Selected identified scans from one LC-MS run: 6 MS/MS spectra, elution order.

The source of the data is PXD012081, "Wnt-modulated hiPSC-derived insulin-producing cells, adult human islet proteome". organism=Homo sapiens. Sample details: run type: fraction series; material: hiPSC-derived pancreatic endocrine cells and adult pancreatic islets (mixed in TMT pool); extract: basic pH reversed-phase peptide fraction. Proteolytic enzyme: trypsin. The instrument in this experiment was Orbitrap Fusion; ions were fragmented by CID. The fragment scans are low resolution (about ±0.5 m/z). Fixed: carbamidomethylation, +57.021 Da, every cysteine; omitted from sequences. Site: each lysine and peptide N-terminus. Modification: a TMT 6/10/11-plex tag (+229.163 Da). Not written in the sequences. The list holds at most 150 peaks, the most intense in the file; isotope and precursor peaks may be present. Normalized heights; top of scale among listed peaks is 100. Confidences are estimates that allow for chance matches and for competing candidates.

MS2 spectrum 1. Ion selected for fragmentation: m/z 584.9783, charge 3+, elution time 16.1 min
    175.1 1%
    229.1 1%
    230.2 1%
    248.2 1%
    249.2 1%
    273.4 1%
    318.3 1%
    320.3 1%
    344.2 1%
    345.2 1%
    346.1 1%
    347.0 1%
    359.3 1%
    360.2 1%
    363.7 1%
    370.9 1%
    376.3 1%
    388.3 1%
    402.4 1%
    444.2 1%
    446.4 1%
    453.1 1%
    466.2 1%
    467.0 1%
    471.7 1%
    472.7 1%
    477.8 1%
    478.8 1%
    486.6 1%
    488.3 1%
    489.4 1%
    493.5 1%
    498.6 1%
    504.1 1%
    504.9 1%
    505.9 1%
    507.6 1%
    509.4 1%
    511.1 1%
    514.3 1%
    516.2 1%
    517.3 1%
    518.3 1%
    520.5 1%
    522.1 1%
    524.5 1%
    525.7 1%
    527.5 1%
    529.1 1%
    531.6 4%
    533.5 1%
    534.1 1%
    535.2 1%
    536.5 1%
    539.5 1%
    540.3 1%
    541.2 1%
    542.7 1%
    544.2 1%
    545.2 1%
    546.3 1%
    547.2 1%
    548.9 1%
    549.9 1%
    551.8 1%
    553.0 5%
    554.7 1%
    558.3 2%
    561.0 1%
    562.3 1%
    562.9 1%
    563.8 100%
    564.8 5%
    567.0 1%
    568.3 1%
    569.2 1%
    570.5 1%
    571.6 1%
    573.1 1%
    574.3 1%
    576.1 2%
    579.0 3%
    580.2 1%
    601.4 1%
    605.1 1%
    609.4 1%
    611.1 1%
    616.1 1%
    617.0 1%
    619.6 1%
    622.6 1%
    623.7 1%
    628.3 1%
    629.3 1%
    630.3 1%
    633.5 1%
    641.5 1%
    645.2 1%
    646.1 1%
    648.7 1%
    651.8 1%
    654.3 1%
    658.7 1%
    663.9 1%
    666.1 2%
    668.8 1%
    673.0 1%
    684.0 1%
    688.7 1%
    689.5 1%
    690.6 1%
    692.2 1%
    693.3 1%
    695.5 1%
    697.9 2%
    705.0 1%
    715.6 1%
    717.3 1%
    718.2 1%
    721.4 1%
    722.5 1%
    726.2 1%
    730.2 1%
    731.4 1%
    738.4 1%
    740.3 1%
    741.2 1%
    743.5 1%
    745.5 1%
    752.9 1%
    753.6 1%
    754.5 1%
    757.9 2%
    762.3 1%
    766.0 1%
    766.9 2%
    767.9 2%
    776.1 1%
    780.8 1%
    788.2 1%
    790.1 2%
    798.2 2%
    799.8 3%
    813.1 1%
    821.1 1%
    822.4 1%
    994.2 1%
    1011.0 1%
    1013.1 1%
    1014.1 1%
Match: DTKEEM[+15.9949]GELAR
How sure: good
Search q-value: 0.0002
Taxon: Homo sapiens
Neutral mass: 1751.913 Da
Explained peaks: {"531.6": "b5^2", "579.0": "p-H2O^3", "697.9": "b8^2", "790.1": "b10^2"}

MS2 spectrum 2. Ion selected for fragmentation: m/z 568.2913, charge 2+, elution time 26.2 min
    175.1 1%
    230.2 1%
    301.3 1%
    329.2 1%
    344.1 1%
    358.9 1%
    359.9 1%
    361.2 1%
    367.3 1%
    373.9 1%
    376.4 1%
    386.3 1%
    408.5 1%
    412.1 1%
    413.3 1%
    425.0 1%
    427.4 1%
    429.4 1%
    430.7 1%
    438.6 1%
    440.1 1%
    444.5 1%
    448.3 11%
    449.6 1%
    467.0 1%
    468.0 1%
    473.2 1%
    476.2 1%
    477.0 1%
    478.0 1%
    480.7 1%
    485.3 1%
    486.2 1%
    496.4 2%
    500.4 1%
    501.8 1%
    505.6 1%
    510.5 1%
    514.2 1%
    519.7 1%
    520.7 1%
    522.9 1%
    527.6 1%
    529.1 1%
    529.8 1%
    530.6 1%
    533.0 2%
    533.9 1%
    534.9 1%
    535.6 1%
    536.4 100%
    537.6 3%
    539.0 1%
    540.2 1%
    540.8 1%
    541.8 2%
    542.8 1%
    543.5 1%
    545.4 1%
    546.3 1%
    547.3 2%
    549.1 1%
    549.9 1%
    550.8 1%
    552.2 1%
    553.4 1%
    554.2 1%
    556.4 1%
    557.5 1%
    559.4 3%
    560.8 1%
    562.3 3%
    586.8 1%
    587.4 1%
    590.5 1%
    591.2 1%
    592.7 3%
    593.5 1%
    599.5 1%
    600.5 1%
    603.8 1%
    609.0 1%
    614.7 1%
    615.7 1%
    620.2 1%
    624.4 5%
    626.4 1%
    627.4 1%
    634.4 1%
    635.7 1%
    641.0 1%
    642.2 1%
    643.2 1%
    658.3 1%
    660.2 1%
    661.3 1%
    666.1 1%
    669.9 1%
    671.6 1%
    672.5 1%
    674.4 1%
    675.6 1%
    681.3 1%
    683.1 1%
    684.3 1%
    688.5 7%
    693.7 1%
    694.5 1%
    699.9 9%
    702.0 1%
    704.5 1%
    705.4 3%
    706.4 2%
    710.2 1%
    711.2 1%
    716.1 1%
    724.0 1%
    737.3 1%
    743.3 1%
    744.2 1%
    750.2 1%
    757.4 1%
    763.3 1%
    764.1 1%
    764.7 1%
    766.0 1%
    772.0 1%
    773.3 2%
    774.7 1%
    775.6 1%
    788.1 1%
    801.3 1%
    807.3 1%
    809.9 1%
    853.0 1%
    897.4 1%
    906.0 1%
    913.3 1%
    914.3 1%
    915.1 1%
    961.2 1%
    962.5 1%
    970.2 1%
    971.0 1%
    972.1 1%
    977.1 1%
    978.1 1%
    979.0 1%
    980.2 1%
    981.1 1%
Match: VM[+15.9949]PDSWR
How sure: good
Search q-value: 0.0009
Taxon: Homo sapiens
Neutral mass: 1134.568 Da
Explained peaks: {"448.3": "y3 or a2", "688.5": "b4", "559.4": "p-H2O^2"}

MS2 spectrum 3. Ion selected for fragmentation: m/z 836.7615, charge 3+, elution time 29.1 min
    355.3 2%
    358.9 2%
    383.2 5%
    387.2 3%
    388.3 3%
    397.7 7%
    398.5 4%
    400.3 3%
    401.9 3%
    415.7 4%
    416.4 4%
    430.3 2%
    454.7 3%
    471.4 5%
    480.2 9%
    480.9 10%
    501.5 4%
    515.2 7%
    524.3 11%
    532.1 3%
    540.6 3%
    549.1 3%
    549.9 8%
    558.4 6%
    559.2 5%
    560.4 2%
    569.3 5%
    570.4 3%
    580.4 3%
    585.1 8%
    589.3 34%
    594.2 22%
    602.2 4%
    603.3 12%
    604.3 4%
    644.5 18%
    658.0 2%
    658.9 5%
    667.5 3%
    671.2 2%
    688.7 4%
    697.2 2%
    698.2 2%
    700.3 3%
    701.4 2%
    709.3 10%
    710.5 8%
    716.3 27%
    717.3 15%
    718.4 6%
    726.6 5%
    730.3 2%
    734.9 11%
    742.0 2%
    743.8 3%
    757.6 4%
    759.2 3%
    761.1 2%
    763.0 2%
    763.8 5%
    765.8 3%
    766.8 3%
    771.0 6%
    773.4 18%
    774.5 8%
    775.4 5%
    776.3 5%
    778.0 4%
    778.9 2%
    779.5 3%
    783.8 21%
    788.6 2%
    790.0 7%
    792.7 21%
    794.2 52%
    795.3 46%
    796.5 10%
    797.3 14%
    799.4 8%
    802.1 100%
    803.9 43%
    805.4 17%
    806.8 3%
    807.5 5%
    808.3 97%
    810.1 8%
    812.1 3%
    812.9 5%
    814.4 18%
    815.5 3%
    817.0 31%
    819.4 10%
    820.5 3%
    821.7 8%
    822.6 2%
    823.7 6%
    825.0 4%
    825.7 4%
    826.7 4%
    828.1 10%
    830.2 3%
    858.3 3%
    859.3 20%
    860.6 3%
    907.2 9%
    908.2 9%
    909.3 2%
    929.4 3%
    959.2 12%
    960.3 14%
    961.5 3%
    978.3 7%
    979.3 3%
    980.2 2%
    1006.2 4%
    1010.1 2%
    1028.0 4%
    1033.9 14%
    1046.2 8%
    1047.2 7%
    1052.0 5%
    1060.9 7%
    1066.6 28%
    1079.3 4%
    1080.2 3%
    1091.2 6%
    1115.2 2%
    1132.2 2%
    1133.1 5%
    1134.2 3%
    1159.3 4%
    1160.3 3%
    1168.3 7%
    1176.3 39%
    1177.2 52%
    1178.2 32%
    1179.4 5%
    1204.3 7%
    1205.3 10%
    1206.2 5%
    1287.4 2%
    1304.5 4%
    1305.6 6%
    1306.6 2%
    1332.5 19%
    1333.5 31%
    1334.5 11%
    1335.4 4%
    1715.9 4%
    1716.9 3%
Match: ASGSALGGESSAQPTALPQGEHAR
How sure: firm
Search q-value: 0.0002
Taxon: Homo sapiens
Neutral mass: 2507.263 Da
Explained peaks: {"794.2": "y7", "716.3": "b6", "594.2": "b12-H2O^2 or b12-NH3^2", "859.3": "y17-H2O^2", "1332.5": "b13", "773.4": "b7", "717.3": "b6 isotope", "960.3": "y9-H2O", "603.3": "b5", "959.2": "b9", "907.2": "y8", "480.2": "b9^2", "774.5": "b7 isotope", "585.1": "b5-H2O", "1060.9": "y22^2", "978.3": "y9", "604.3": "b5 isotope", "1304.5": "y12", "979.3": "y9 isotope", "961.5": "y9-H2O isotope", "532.1": "b4", "697.2": "y6"}

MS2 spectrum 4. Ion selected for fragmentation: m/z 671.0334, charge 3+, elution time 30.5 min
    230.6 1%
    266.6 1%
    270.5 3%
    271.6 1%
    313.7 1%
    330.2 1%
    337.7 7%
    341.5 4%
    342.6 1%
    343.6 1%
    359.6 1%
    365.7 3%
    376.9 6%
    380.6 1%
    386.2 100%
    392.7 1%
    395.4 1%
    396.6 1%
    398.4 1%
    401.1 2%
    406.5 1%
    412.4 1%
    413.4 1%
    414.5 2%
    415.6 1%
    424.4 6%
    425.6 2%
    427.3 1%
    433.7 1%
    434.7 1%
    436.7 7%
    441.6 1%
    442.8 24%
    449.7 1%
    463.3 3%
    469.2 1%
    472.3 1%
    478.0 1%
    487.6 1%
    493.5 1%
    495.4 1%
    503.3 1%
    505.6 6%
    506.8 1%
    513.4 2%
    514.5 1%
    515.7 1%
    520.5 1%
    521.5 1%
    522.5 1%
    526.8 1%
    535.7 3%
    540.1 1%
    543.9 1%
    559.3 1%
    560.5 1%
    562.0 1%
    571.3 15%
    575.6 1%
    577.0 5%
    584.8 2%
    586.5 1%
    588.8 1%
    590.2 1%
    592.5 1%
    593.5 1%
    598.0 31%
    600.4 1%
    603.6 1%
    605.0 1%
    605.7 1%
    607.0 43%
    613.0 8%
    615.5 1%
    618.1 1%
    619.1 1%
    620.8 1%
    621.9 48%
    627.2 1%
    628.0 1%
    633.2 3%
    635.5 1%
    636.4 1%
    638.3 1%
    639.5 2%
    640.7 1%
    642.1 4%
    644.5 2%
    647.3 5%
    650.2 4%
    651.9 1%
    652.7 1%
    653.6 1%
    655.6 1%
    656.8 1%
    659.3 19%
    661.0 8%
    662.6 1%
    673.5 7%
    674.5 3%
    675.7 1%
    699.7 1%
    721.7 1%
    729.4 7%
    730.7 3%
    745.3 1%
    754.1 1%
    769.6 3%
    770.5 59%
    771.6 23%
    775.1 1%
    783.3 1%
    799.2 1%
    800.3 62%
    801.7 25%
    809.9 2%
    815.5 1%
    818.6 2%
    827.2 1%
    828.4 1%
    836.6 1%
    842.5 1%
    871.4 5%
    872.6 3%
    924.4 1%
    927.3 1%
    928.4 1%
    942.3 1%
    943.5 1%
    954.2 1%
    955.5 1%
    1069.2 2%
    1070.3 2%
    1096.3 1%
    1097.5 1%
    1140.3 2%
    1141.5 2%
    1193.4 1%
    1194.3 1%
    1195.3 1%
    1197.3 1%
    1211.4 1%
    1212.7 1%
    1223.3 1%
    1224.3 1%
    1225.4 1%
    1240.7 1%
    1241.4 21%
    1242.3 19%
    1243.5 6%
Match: QSNVAAPGDATPPAEK
How sure: good
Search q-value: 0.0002
Taxon: Homo sapiens
Neutral mass: 2010.078 Da
Explained peaks: {"386.2": "y5^2", "800.3": "b6", "770.5": "y5", "771.6": "y5 isotope", "1241.4": "b11", "1242.3": "b11 isotope", "571.3": "b10^2", "661.0": "b12-H2O^2", "729.4": "b5", "673.5": "y4", "871.4": "y6", "642.1": "y11^2", "674.5": "y4 isotope", "872.6": "y6 isotope"}

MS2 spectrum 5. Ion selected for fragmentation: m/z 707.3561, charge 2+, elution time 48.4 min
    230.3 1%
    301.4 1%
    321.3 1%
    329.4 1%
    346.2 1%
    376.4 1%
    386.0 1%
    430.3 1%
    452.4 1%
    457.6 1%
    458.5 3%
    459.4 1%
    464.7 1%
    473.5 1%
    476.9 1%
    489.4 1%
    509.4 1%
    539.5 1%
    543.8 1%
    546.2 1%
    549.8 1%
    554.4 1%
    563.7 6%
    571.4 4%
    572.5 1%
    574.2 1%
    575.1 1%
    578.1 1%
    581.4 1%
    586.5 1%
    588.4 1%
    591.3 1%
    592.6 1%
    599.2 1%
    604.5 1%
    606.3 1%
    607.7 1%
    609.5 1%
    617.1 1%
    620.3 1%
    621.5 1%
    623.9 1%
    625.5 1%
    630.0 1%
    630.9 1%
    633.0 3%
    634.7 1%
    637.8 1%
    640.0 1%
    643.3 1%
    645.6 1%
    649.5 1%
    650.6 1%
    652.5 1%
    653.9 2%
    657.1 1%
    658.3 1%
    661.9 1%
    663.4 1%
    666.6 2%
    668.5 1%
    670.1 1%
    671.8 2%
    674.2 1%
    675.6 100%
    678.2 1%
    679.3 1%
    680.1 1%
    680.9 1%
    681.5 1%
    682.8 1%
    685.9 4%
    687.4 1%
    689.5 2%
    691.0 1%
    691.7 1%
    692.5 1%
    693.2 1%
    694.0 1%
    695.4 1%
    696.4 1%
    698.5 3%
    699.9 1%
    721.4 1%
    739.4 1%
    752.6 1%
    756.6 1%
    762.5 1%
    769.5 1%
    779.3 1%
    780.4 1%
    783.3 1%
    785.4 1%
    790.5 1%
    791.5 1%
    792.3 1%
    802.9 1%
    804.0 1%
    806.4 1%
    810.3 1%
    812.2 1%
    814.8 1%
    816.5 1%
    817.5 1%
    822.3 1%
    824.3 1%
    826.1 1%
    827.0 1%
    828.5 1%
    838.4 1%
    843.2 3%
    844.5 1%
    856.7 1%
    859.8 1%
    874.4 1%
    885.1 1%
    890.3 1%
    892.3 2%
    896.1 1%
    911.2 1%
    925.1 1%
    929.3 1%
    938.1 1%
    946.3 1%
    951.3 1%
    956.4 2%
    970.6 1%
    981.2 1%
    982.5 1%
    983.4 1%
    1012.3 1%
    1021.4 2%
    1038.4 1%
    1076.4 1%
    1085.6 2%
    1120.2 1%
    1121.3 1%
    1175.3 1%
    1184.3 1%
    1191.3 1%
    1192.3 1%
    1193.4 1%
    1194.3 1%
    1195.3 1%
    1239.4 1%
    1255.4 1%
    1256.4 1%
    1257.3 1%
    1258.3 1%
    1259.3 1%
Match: VELPTCM[+15.9949]YR
How sure: good
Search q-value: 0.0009
Taxon: Homo sapiens
Neutral mass: 1412.698 Da
Explained peaks: {"571.4": "b3", "458.5": "b2", "698.5": "p-H2O^2", "843.2": "y6", "1085.6": "y8", "459.4": "b2 isotope", "572.5": "b3 isotope"}

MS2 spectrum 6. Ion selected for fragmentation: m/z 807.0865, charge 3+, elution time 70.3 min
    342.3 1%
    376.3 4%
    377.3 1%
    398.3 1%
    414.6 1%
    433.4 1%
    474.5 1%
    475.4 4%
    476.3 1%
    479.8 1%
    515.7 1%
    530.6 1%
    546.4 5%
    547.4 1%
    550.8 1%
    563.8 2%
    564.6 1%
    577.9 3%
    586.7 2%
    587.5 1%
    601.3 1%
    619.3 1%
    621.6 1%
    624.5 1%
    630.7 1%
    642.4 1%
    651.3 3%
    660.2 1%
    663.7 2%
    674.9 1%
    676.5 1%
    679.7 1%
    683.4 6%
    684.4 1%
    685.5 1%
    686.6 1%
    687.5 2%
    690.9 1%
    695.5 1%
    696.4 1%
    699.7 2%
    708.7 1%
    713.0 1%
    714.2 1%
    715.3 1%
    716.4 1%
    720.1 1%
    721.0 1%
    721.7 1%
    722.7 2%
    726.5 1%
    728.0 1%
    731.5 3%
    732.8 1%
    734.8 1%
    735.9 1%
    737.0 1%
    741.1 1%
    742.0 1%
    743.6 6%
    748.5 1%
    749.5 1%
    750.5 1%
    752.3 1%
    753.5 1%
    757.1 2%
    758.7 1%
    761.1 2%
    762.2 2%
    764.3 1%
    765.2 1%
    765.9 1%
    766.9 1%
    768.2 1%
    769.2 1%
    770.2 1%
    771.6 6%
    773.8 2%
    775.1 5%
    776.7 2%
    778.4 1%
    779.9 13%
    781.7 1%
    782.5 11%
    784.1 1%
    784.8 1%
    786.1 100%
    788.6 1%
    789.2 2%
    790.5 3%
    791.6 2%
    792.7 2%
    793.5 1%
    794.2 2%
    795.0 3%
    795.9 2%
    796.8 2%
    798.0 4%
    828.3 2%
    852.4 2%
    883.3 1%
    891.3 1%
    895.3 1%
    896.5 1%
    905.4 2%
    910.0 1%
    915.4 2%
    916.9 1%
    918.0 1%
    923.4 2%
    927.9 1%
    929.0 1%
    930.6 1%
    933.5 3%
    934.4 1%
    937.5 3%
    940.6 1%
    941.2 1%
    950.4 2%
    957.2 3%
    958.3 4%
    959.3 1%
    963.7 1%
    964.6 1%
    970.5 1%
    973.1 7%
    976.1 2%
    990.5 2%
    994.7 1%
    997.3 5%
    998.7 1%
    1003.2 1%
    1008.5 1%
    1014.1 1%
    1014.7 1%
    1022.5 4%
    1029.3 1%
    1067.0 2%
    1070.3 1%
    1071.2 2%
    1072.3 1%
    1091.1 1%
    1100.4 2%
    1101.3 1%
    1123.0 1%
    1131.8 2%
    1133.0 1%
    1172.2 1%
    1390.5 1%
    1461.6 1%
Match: GGAGENLENTM[+15.9949]AAFQHAVK
How sure: firm
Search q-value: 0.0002
Taxon: Homo sapiens
Neutral mass: 2418.238 Da
Explained peaks: {"973.1": "b17^2", "683.4": "y4", "546.4": "y3", "475.4": "y2", "376.3": "y1", "1022.5": "b18^2", "731.5": "b13^2", "577.9": "b10-H2O^2", "937.5": "b16^2", "651.3": "b11-H2O^2", "684.4": "y4 isotope", "547.4": "y3 isotope", "476.3": "y2 isotope", "377.3": "y1 isotope"}